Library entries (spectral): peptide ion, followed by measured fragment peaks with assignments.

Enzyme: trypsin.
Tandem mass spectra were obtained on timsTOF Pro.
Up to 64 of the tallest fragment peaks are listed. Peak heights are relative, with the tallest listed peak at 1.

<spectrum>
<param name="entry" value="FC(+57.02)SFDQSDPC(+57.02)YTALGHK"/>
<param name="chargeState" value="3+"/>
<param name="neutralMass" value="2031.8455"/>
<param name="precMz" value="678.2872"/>
<mz_array>257.083 304.126 308.102 313.109 341.192 351.208 367.157 377.127 395.139 421.153 429.123 446.148 454.276 478.193 496.198 501.192 503.186 510.164 514.206 524.194 525.312 526.190 530.188 542.205 547.217 563.748 565.222 575.202 575.226 581.771 593.233 608.354 626.358 638.215 643.321 657.229 657.253 674.260 680.249 725.251 763.340 768.272 771.411 789.422 837.282 840.287 872.405 900.403 918.414 949.452 949.471 969.333 987.346 1028.486 1046.505 1161.532 1248.561 1249.563 1358.599 1411.634 1491.655 1638.714 1707.716 1725.737</mz_array>
<intensity_array>0.05 0.04 0.08 0.03 0.09 0.03 0.03 0.07 0.10 0.03 0.03 0.03 0.08 0.03 0.02 0.04 0.03 0.04 0.04 0.06 0.17 0.03 0.02 0.07 0.03 0.03 0.03 0.06 0.03 0.02 0.06 0.04 0.30 0.04 0.05 0.16 0.03 0.04 0.09 0.03 0.03 0.03 0.04 0.34 0.03 0.04 0.04 0.05 0.05 0.21 0.04 0.02 0.10 0.05 1.00 0.08 0.02 0.03 0.08 0.04 0.07 0.03 0.07 0.05</intensity_array>
<annotation>"" "" "b2" "" "y3" "" "" "b3-H2O" "b3" "PC(+57.02)Y internal" "" "DQSD internal" "y4" "SFDQ internal" "" "" "" "C(+57.02)SFD internal" "a4" "b4-H2O" "y5" "" "" "b4" "" "" "" "" "" "" "PC(+57.02)YTA internal" "y6-H2O" "y6" "" "" "b5" "" "" "" "" "" "" "y7-H2O" "y7" "" "" "" "" "" "y8" "" "b8-H2O" "b8" "y9-H2O" "y9" "y10" "y11" "y11 M+1" "y12-H2O" "" "y13" "y14" "" "y15"</annotation>
</spectrum>
Reliability: 0.99

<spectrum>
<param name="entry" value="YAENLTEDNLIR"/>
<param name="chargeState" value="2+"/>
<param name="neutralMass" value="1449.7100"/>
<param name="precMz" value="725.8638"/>
<mz_array>235.107 261.158 288.202 315.124 315.133 319.129 357.178 364.148 417.130 433.170 434.181 461.162 468.193 478.198 512.232 515.331 518.189 527.244 544.793 545.279 546.254 563.277 565.272 569.801 574.250 581.799 582.284 591.275 591.287 591.312 591.803 599.813 600.308 608.811 626.321 630.356 635.819 646.306 658.649 674.312 675.301 691.848 692.329 703.290 716.328 716.860 727.891 759.400 833.368 860.449 950.465 955.525 973.532 1070.582 1087.576 1088.571 1164.517 1198.605 1216.616 1287.656 1414.678 1433.699 1450.718 1721.962</mz_array>
<intensity_array>0.04 0.03 0.03 0.05 0.02 0.03 0.04 0.06 0.03 0.06 0.02 0.06 0.02 0.05 0.03 0.10 0.03 0.02 0.02 0.03 0.05 0.09 0.04 0.02 0.15 0.03 0.03 0.13 0.04 0.03 0.05 0.05 0.07 0.11 0.03 0.14 0.04 0.02 0.03 0.05 0.05 0.02 0.04 0.03 0.03 0.04 0.03 0.35 0.02 0.85 0.03 0.03 0.36 0.03 0.12 0.13 0.03 0.03 0.06 0.08 0.12 0.57 1.00 0.06</intensity_array>
<annotation>"b2" "" "y2" "" "AEN internal" "" "ENL internal" "b3" "" "" "" "b4-NH3" "" "b4" "" "y4" "" "" "" "" "" "" "" "" "b5-NH3" "" "" "b5" "" "" "" "y10-H2O++" "" "y10++" "" "y5" "y11-NH3++" "" "" "b6-H2O" "b6-NH3" "" "b6" "" "" "precursor-H2O++" "" "y6" "" "y7" "" "y8-H2O" "y8" "" "y9" "y9 M+1" "" "y10-H2O" "y10" "y11" "" "" "precursor" ""</annotation>
</spectrum>
Reliability: 0.99

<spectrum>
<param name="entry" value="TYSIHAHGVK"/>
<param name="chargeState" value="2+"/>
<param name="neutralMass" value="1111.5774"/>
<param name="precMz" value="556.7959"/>
<mz_array>209.106 237.126 265.118 267.165 303.204 320.169 328.155 334.139 334.158 338.182 352.150 391.699 392.203 409.220 420.226 422.247 440.262 447.225 466.242 469.756 476.260 484.248 502.253 511.298 511.322 518.282 534.783 546.277 547.789 575.301 584.285 602.295 630.348 648.358 648.418 655.323 673.331 674.373 702.369 720.375 743.431 761.442 766.357 782.410 794.359 796.379 810.387 813.428 830.460 830.496 847.413 848.474 850.410 865.443 867.413 938.478 938.490 948.468 966.479 985.497 993.530 1011.537 1076.554 1112.584</mz_array>
<intensity_array>0.02 0.15 0.09 0.01 0.04 0.02 0.03 0.04 0.01 0.03 0.04 0.01 0.01 0.04 0.01 0.03 0.13 0.02 0.01 0.01 0.04 0.01 0.03 0.19 0.01 0.04 0.01 0.03 0.09 0.02 0.02 0.09 0.05 0.50 0.01 0.03 0.07 0.03 0.10 0.01 0.02 0.23 0.02 0.01 0.02 0.01 0.09 0.02 0.10 0.02 0.01 0.96 0.02 0.02 0.12 0.04 0.03 0.03 0.12 0.02 0.04 0.22 0.02 1.00</intensity_array>
<annotation>"HA internal" "a2" "b2" "" "y3" "SIH-H2O internal" "" "b3-H2O" "" "SIH internal" "b3" "" "" "SIHA internal" "" "" "y4" "b4-H2O" "" "" "" "" "" "y5" "" "" "" "" "precursor-H2O++" "" "b5-H2O" "b5" "" "y6" "" "b6-H2O" "b6" "" "" "" "" "y7" "" "" "" "" "b7" "" "y8-H2O" "" "" "y8" "" "" "b8" "" "a9" "b9-H2O" "b9" "" "y9-H2O" "y9" "" "precursor"</annotation>
</spectrum>
Reliability: 0.99

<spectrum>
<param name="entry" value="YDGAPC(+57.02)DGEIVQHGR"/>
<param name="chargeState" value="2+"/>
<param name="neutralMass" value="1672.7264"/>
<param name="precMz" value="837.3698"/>
<mz_array>279.091 279.099 322.185 329.128 333.085 336.115 345.188 369.197 370.195 370.896 373.112 379.164 381.158 472.110 497.255 529.634 531.188 557.253 558.277 585.764 586.277 591.288 596.320 596.777 616.299 625.778 630.296 633.772 660.802 667.235 668.294 670.309 670.810 675.854 687.787 699.238 703.280 709.407 711.186 730.793 742.116 746.825 760.816 793.858 818.272 823.338 827.868 830.315 878.405 895.476 896.471 914.305 1010.498 1011.514 1036.464 1039.379 1080.411 1170.527 1196.514 1267.579 1395.639 1511.675 1655.719 1673.727</mz_array>
<intensity_array>0.04 0.06 0.02 0.02 0.03 0.17 0.02 0.05 0.02 0.02 0.02 0.07 0.03 0.02 0.12 0.02 0.03 0.02 0.02 0.02 0.02 0.02 0.09 0.02 0.02 0.02 0.02 0.04 0.02 0.02 0.04 0.03 0.03 0.02 0.02 0.02 0.02 0.02 0.02 0.02 0.02 0.02 0.02 0.02 0.02 0.02 0.02 0.02 0.02 0.03 0.06 0.02 0.06 0.02 0.02 0.02 0.02 0.03 0.02 1.00 0.09 0.06 0.08 0.93</intensity_array>
<annotation>"" "b2" "" "APC(+57.02) internal" "C(+57.02)DG internal" "b3" "" "y3" "" "" "" "" "" "" "y4" "" "" "" "" "y10++" "" "" "y5" "" "" "y11-NH3++" "" "" "y12-H2O++" "" "" "" "" "" "" "" "" "y6" "" "" "" "y14-H2O++" "" "" "b8-H2O" "" "" "" "" "y8" "" "" "y9" "" "" "" "" "y10" "" "y11" "y13" "" "" "precursor"</annotation>
</spectrum>
Reliability: 0.99